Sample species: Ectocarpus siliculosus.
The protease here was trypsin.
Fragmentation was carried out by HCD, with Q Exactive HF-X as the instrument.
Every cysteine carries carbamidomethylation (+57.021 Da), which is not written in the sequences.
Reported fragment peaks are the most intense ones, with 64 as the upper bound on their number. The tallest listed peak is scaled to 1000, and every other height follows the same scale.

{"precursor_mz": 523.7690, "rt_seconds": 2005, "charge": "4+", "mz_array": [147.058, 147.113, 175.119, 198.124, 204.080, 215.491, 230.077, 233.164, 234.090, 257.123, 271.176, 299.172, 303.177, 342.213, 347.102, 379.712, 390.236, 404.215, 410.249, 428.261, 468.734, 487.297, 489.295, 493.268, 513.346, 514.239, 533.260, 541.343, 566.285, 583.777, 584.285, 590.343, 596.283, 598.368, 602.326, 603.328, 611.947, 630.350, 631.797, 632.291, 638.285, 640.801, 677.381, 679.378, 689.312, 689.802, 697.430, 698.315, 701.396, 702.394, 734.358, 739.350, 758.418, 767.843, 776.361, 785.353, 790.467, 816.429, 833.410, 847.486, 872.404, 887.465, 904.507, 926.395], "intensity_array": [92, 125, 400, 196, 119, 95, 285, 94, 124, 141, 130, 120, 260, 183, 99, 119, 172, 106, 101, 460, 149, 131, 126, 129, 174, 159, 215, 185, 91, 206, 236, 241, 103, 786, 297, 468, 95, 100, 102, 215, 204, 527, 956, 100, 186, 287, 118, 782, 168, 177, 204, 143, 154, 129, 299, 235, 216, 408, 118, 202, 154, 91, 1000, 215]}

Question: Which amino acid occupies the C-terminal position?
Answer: R, arginine.

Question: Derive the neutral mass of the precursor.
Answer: 2091.047 Da, from (m/z − 1.00728) × 4.

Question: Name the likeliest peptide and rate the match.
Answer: RLASIGVDNTEENRQAYR
Probability correct: 99%

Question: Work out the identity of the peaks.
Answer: 175.119 y1 +R; 404.215 y6 2+; 468.734 y7 2+ +E; 533.260 y8 2+ +E; 583.777 y9 2+ +T; 640.801 y10 2+ +N; 698.315 y11 2+ +D; 776.361 y13 2+ +GV; 428.261 b4; 541.343 b5 +I; 271.176 b5 2+; 598.368 b6 +G; 697.430 b7 +V; 631.797 y10-H2O 2+; 632.291 y10-NH3 2+; 689.312 y11-H2O 2+; 689.802 y11-NH3 2+; 767.843 y13-NH3 2+; 410.249 b4-H2O; 833.410 b15-H2O 2+; 513.346 a5
Apparently also in the isolation window: AAGGLSTVGSVK, 2+, precursor 523.80. Ions: 147.113 y1; 257.123 b4; 390.236 y4; 677.381 y7; 790.467 y8; 847.486 y9; 904.507 y10